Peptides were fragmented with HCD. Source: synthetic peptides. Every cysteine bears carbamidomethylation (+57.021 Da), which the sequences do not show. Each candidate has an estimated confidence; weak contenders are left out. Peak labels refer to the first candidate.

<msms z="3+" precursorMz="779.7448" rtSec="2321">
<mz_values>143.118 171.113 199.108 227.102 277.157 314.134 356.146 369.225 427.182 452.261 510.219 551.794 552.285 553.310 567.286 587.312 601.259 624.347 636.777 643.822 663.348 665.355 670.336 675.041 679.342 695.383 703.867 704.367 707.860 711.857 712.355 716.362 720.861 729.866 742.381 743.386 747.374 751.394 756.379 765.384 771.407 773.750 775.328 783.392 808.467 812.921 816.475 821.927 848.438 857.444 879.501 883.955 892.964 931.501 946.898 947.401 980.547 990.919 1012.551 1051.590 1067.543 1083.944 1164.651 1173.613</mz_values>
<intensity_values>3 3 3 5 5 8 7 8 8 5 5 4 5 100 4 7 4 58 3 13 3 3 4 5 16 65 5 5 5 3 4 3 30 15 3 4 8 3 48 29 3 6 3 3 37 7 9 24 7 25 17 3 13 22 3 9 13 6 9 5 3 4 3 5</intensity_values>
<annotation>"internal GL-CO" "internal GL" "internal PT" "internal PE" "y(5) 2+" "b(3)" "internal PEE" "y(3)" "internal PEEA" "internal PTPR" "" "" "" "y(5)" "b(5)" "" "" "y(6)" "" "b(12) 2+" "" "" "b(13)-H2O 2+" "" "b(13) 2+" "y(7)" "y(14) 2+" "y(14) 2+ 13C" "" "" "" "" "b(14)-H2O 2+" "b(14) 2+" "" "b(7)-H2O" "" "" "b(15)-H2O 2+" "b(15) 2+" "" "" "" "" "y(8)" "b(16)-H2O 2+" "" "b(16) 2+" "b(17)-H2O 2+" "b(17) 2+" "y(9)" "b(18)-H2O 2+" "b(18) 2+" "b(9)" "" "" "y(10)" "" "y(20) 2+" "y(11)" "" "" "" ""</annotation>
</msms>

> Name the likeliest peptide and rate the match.
DPTPRPPGLPEEATALAAPSPPR (confidence 99%)

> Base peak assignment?
The ion y(5) gives the peak at m/z 553.310; it corresponds to the last 5 residues (PSPPR), charge 1+.

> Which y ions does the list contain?
y3, y5, y6, y7, y8, y9, y10, y11, y14 and y20.

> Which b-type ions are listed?
b3, b5, b9, b12, b13, b14, b15, b16, b17 and b18.

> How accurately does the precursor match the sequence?
Theory gives m/z 779.7448; the error is then 0.0 ppm.